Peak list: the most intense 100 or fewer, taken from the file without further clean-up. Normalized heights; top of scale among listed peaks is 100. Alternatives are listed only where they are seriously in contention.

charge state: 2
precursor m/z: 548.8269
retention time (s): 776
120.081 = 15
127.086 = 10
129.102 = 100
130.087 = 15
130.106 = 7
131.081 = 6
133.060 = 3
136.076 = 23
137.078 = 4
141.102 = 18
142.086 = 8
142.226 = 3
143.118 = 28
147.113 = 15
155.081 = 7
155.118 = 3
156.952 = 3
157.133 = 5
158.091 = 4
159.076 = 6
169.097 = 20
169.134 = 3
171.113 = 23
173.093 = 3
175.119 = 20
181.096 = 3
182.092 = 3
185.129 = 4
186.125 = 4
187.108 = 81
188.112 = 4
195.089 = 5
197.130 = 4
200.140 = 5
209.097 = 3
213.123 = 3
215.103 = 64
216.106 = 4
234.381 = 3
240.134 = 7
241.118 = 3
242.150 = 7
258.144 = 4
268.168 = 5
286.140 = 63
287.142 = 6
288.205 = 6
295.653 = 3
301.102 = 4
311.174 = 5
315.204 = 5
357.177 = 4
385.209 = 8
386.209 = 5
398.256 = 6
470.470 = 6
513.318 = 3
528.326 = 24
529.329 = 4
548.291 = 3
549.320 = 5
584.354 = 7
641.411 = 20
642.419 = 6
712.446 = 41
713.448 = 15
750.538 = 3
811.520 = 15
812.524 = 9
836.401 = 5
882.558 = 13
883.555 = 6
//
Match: DVAVALGRPAK (0.99)
Calculated monoisotopic mass: 1095.6400 Da
Precursor mass error: -0.7 ppm
Matched intensity: 74%
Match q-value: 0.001
Labelled peaks: 129.102: y1-H2O, 130.087: y1-NH3, 130.106: y1-H2O M+1, 141.102: internal PA-CO, 143.118: internal VA-CO, 147.113: y1, 157.133: internal AL-CO, 169.097: internal PA, 171.113: internal VA, 185.129: internal AL, 187.108: a2, 188.112: a2 M+1, 200.140: y2-H2O, 215.103: b2, 216.106: b2 M+1, 242.150: internal AVA, 258.144: a3, 286.140: b3, 287.142: b3 M+1, 315.204: y3, 385.209: b4, 386.209: b4 M+1, 528.326: y5, 529.329: y5 M+1, 641.411: y6, 642.419: y6 M+1, 712.446: y7, 713.448: y7 M+1, 811.520: y8, 812.524: y8 M+1, 882.558: y9, 883.555: y9 M+1

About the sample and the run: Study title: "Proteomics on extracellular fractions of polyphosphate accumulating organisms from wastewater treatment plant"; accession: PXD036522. Sample details: organism: polyphosphate accumulating organism enrichment (Ca. Accumulibacter, Dechloromonas); material: extracellular polymeric substances of enrichment biomass; treatment: 13C-acetate labelling; medium: mineral medium with acetate and yeast extract; setting: anaerobic-aerobic sequencing batch reactor, end of aerobic phase; extract: alkaline EPS extraction (0.1 M NaOH, 80 °C). The protease here was trypsin. Fragmentation was carried out by HCD, with Q Exactive as the instrument.